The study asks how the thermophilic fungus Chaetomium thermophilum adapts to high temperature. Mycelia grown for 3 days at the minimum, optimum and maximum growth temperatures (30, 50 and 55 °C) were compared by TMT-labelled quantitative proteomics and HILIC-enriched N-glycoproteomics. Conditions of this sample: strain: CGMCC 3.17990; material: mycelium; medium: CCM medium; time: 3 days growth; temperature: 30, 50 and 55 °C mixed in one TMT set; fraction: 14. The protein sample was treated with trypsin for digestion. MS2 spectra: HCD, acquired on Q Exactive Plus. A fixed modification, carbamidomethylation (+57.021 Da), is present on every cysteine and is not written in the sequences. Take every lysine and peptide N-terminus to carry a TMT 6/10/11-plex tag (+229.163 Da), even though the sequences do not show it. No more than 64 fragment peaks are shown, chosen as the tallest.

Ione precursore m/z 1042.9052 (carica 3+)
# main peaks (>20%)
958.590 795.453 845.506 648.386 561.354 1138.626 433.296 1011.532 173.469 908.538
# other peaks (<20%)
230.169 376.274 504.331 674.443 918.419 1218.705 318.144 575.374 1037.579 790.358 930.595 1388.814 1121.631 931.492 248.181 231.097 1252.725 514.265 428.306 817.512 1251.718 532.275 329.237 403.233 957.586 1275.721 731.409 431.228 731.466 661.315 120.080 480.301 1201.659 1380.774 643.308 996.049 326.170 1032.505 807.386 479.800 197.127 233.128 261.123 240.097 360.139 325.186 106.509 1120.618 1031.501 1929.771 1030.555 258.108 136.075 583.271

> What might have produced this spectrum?
#1 VVFVGNIPYGLTEEQITEIFSGAGK (prob. 99%)

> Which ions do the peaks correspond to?
imm(F) at 120.080; imm(Y) at 136.075; intact tag at 230.169; int. TE at 231.097; int. PY-CO at 233.128; int. EQ-H2O at 240.097; int. EQ at 258.108; int. PY at 261.123; int. PYG at 318.144; int. NIP at 325.186; b1+ at 329.237; int. TEE at 360.139; y1+ at 376.274; int. VFVG at 403.233; b2+ at 428.306; int. IPYG at 431.228; y2+ at 433.296; y3+ at 504.331; int. PYGLT at 532.275; y4+ at 561.354; b3+ at 575.374; y5+ at 648.386; int. PYGLTE at 661.315; b4+ at 674.443; b5+ at 731.466; y6+ at 795.453; a6+ at 817.512; b6+ at 845.506; y7+ at 908.538; a7+ at 930.595; b7+ at 958.590; y8+ at 1037.579; y9-H2O+ at 1120.618; y9+ at 1138.626; b9+ at 1218.705; y10+ at 1251.718; y10+ iso1 at 1252.725; b10+ at 1275.721; b11+ at 1388.814

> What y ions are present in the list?
y1, y2, y3, y4, y5, y6, y7, y8, y9 and y10.